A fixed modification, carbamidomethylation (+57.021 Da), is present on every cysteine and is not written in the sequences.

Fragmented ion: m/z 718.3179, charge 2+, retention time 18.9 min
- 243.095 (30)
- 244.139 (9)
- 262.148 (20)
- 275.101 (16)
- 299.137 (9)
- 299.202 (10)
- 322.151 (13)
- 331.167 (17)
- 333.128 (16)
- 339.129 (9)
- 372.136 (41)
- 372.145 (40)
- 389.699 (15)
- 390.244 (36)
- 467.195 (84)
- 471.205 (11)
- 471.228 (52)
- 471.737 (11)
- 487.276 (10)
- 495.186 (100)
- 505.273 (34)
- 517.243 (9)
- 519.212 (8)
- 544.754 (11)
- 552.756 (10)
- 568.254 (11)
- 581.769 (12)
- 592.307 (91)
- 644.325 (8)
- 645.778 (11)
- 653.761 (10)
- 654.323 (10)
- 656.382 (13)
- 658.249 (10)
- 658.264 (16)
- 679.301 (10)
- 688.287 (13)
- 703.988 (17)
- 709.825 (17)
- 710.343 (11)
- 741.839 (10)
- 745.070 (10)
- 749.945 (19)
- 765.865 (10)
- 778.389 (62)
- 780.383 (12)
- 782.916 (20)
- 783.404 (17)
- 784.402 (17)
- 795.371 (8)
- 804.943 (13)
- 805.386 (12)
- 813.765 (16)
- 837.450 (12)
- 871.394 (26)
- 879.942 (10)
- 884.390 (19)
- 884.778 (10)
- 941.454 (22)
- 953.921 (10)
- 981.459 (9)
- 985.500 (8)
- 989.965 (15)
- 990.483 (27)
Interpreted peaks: 495.186 is b4 | 592.307 is y5 | 467.195 is a4 | 778.389 is y6 | 471.228 is y7²⁺ | 390.244 is y3 | 505.273 is y4 | 941.454 is y7 | 262.148 is y2 | 275.101 is b2 | 389.699 is y6²⁺ | 658.249 is b5 | 552.756 is y8²⁺ | 517.243 is internal WSDK | 244.139 is y2-H2O
Possible sequences: {"[Gln->pyro-Glu]-QYGYYWSDKSR": "99%"}
Modified residues: cyclisation to pyroglutamate on the N-terminus
Explained intensity: 45%
From protein: Photosystem II CP43 reaction center protein (psbC, D9IXI8)
Measured neutral mass: 1434.621 Da
Residues the ladder does not order: Q1-Y2, S10-R11

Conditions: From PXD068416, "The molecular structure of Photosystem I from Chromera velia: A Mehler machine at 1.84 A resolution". Species: Chromera velia. Cleavage enzyme: trypsin. Spectra were acquired on timsTOF SCP.